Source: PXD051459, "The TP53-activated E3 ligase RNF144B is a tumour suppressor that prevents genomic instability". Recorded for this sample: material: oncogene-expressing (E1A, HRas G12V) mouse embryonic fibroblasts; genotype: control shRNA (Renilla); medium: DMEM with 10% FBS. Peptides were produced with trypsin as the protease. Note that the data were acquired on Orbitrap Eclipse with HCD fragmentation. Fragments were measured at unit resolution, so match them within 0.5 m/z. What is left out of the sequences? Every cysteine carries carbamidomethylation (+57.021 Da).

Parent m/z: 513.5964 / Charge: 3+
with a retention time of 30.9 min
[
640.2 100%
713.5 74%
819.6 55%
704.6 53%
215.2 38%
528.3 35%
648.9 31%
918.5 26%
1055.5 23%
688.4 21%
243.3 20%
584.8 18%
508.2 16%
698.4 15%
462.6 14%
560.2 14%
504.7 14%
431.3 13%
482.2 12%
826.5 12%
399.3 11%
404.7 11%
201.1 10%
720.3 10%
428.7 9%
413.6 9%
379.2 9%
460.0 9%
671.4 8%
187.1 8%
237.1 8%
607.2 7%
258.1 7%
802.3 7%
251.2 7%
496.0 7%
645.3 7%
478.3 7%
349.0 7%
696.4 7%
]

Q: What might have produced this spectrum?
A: LEQLHVMQEQQR (very high, 99%)

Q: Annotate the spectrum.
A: 713.5 y11++, 819.6 y6, 704.6 y11-H2O++, 215.2 a2, 528.3 y8++, 648.9 y10++, 918.5 y7, 1055.5 y8, 688.4 y5, 243.3 b2, 584.8 y9++, 560.2 y4, 431.3 y3, 720.3 b6, 460.0 y7++, 671.4 y5-NH3, 802.3 y6-NH3

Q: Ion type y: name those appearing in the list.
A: y3, y4, y5, y6, y7, y8, y9, y10 and y11.

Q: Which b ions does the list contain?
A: b2 and b6.